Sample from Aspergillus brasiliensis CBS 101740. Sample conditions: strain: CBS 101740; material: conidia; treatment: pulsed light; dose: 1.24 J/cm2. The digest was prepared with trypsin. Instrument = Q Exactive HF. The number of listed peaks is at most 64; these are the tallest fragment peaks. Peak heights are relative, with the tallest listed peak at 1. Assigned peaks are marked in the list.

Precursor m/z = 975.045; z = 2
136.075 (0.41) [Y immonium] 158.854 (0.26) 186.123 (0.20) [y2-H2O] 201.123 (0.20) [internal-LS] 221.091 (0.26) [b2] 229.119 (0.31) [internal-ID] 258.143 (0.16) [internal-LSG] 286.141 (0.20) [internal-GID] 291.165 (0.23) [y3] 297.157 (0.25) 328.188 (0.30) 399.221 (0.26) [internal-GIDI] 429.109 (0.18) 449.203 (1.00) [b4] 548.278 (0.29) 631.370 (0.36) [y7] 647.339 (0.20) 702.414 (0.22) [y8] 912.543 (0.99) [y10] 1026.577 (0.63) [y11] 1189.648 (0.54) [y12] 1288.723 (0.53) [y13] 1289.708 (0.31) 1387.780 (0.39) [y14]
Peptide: YGIDIVVYNPLAGGLLSGK
Confidence in the match: 99%
Alternatives: none
Modified residues: none
Monoisotopic mass: 1948.0670 Da
Cleavages seen: 10 of 18
Species: Aspergillus brasiliensis
Order not fixed by the main ion series: Y1-G2, I3-D4, P10-L11, G13-L16, S17-K19